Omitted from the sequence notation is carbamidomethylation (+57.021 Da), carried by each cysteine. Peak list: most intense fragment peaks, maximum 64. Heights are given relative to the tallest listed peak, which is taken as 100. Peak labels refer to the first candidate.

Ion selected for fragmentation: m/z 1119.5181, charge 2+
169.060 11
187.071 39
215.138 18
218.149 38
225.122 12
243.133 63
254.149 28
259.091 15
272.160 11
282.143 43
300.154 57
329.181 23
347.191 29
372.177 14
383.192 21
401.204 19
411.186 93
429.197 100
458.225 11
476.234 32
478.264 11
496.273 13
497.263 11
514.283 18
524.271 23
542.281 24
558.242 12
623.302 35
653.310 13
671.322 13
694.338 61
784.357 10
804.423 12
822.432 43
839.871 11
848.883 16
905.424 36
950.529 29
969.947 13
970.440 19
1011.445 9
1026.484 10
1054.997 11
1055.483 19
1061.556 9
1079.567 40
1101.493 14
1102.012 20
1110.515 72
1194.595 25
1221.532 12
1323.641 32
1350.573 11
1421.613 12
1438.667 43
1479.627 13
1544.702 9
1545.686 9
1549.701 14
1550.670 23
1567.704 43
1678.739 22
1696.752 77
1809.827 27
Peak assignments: 429.197 [b4], 411.186 [b4-H2O], 1696.752 [y14], 1110.515 [precursor-H2O^2+], 243.133 [int. LE], 694.338 [y6], 300.154 [b3], 1438.667 [y12], 282.143 [b3-H2O], 822.432 [y7], 1567.704 [y13], 1079.567 [y9], 187.071 [b2], 218.149 [y2], 905.424 [y15^2+], 623.302 [y5], 1323.641 [y11], 476.234 [y4], 347.191 [y3], 950.529 [y8], 1809.827 [y15], 1194.595 [y10], 542.281 [b5], 1550.670 [y13-NH3], 329.181 [y3-H2O], 524.271 [b5-H2O], 1678.739 [y14-H2O], 401.204 [a4], 215.138 [int. LE-CO], 514.283 [a5], 848.883 [y14^2+], 259.091 [int. EE], 1549.701 [y13-H2O], 372.177 [int. EIE], 671.322 [b6], 969.947 [y16^2+], 653.310 [b6-H2O], 804.423 [y7-H2O], 225.122 [int. LE-H2O], 839.871 [y14-H2O^2+], 458.225 [y4-H2O], 169.060 [b2-H2O], 1054.997 [y18^2+], 272.160 [a3], 1026.484 [y17^2+], 784.357 [y13^2+], 1544.702 [b13], 1061.556 [y9-H2O]
Best hit: EGLEIEEDEDEKKAFEEAK (prob. 0.99)
Calculated mass: 2237.0223 Da; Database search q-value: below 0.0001; Protein match: Heat shock protein 90 (Q5DK78); Organism: Phaeodactylum tricornutum; Observed mass: 2237.022 Da

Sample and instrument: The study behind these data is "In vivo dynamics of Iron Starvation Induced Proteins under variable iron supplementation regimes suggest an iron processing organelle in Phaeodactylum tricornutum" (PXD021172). The sample was taken from Phaeodactylum tricornutum. Proteins were cut into peptides with trypsin. The instrument in this experiment was Q Exactive Plus.